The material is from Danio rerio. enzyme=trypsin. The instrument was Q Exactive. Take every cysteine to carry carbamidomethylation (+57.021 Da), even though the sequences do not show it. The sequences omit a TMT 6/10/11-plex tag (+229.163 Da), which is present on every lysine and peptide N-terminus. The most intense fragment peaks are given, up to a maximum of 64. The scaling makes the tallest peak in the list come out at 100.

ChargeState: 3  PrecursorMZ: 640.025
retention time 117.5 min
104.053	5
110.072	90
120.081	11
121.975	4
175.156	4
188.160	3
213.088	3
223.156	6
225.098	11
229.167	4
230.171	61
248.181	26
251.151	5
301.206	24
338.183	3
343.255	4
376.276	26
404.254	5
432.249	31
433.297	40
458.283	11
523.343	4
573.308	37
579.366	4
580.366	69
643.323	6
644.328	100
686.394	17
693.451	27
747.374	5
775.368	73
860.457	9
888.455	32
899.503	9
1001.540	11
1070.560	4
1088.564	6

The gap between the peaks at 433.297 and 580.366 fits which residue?
Peak-to-peak difference 147.069; matches phenylalanine (F), residue mass 147.068.

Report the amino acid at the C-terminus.
K, lysine.

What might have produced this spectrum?
AMPDMIISHLFGK
Match confidence: 99%

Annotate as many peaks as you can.
104.053 (M immonium), 110.072 (H immonium), 120.081 (F immonium), 213.088 (int. PD), 223.156 (int. HL-CO), 225.098 (int. SH), 230.171 (cleaved tag), 251.151 (int. HL), 301.206 (b1), 338.183 (int. ISH), 376.276 (y1), 404.254 (a2), 432.249 (b2), 433.297 (y2), 580.366 (y3), 644.328 (b4), 686.394 (y10-H2O++), 693.451 (y4), 747.374 (a5), 775.368 (b5), 860.457 (a6), 888.455 (b6), 1001.540 (b7), 1070.560 (b8-H2O), 1088.564 (b8)

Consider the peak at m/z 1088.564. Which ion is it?
The signal at m/z 1088.564 is annotated b8: the first 8 residues (AMPDMIIS), charge 1+.